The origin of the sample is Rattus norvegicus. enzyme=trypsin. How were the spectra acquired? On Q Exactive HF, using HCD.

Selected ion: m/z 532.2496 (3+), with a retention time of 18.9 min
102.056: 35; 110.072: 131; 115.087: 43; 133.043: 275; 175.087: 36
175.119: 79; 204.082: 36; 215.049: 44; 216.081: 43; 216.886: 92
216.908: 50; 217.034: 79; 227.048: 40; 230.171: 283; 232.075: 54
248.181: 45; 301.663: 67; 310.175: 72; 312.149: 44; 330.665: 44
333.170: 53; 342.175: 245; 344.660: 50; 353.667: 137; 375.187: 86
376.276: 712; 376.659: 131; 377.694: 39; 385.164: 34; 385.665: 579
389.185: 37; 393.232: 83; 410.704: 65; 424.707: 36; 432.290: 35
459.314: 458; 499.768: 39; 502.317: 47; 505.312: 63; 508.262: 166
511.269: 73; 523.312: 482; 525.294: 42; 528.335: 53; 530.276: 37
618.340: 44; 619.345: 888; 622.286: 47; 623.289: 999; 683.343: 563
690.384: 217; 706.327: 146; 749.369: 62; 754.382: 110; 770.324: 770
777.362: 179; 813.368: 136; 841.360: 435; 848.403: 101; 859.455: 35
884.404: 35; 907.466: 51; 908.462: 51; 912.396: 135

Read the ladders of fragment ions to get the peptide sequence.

Precursor m/z 532.2496 at 3+ works out to 1593.727 Da neutral mass.

y ladder, read from the C-terminal end, beginning with water plus a proton (19.018):
y1 376.276: +357.258 = K(+229.16)
y2 523.312: +147.036 = M(+15.99)
y3 683.343: +160.031 = C(+57.02)
y4 754.382: +71.039 = A
MH+ - last y ion: 840.35 = a gap (residues unknown)

Start at 1.007 (a proton) and follow the b series from the N-terminus:
b1 393.232: +392.225 = Y with the terminal +229.16
b2 508.262: +115.030 = D
b3 623.289: +115.027 = D
b4 770.324: +147.035 = M(+15.99)
b5 841.360: +71.036 = A
b6 912.396: +71.036 = A
From the final b ion to the full peptide (MH+, water subtracted): 664.33 = a gap (residues unknown)

[TMT6plex]-YDDM[Oxidation]AAC[Carbamidomethyl]M[Oxidation]K[TMT6plex] matches; calculated mass 1593.724 Da.

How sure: 99%
Fragment matches:
immonium C(cam) 133.043
int(AC[Carbamidomethyl]-CO) 204.082
cleaved tag 230.171
int(AC[Carbamidomethyl]) 232.075
y3-CH4SO++ 310.175
y3++ 342.175
y1 376.276
y4++ 377.694
b1 393.232
y2-CH4SO 459.314
b2 508.262
y2 523.312
y3-CH4SO 619.345
b3 623.289
y3 683.343
y4-CH4SO 690.384
b4-CH4SO 706.327
y4 754.382
b4 770.324
b5-CH4SO 777.362
a5 813.368
b5 841.360
b6-CH4SO 848.403
a6 884.404
b6 912.396